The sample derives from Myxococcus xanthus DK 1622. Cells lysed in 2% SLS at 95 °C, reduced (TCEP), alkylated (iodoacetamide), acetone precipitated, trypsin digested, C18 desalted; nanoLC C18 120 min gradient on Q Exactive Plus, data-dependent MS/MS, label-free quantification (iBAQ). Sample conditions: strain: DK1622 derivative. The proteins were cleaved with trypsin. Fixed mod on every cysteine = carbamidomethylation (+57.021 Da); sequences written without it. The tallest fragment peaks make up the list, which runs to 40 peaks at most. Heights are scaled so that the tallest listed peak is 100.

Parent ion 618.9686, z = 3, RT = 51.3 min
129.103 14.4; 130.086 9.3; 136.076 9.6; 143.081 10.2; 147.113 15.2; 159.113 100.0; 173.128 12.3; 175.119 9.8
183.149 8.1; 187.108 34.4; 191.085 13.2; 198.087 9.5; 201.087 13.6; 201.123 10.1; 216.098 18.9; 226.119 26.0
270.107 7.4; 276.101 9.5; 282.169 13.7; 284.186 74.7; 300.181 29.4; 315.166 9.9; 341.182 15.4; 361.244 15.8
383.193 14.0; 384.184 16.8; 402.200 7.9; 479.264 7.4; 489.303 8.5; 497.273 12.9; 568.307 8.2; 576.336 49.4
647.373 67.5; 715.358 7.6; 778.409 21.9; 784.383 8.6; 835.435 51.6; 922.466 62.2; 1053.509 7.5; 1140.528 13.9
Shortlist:
1. SVQSLAESMSGMASQTLK: almost certain
Modifications: none
Precursor error: -1.3 ppm
Intensity explained: 70%
Cleavages seen: 13 of 17
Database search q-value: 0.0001
Species: Myxococcus xanthus
Observed mass: 1853.884 Da
Marked peaks: 129.103 is y1-H2O, 130.086 is y1-NH3, 147.113 is y1, 159.113 is a2, 173.128 is int. SL-CO, 187.108 is b2, 198.087 is int. QS-H2O, 201.087 is int. AE, 201.123 is int. SL, 216.098 is int. QS, 276.101 is int. MSG, 315.166 is b3, 361.244 is y3, 384.184 is b4-H2O, 402.200 is b4, 489.303 is y4, 497.273 is b5-H2O, 568.307 is b6-H2O, 576.336 is y5, 647.373 is y6, 715.358 is b7, 778.409 is y7, 784.383 is b8-H2O, 835.435 is y8, 922.466 is y9, 1053.509 is y10